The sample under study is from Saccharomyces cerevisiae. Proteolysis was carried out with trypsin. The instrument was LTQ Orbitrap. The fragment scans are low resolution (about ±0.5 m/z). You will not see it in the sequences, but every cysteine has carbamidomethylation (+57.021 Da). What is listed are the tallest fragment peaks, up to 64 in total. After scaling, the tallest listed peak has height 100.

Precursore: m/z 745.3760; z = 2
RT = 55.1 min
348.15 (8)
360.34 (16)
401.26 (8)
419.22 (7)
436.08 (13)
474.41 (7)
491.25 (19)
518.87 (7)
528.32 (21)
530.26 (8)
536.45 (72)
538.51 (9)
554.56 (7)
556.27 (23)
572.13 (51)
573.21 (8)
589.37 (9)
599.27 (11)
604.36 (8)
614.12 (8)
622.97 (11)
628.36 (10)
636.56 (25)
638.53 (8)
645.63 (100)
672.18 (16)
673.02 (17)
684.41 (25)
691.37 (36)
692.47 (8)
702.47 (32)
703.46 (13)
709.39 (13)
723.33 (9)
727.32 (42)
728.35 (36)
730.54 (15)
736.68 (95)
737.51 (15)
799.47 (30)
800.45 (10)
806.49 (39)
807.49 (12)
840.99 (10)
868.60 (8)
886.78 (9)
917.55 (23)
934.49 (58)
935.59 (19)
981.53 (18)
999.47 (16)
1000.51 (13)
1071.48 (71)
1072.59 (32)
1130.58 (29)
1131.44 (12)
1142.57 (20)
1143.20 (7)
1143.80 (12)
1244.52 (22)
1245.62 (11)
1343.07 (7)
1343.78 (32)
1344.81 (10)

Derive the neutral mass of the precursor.
1488.737 Da, where the mass equals 2 times (m/z − 1.00728).

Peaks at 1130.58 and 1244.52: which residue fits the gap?
Observed 113.94, residue mass 114.04, matched to asparagine (N).

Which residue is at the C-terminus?
K, lysine.

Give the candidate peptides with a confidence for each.
SLFAHQDSIMNVK (very strong, 99%)

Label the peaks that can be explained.
348.15,b3
360.34,y3
401.26,b4-H2O
419.22,b4
491.25,y4
528.32,a5
536.45,y9 2+
556.27,b5
572.13,y10 2+
604.36,y5
622.97,b11 2+
645.63,y11 2+
684.41,b6
691.37,y6
692.47,y6 isotope
736.68,parent-H2O 2+
799.47,b7
800.45,b7 isotope
806.49,y7
807.49,y7 isotope
934.49,y8
935.59,y8 isotope
981.53,b9-H2O
999.47,b9
1000.51,b9 isotope
1071.48,y9
1072.59,y9 isotope
1130.58,b10
1131.44,b10 isotope
1142.57,y10
1244.52,b11
1245.62,b11 isotope
1343.78,b12
1344.81,b12 isotope

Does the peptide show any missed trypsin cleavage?
None were missed.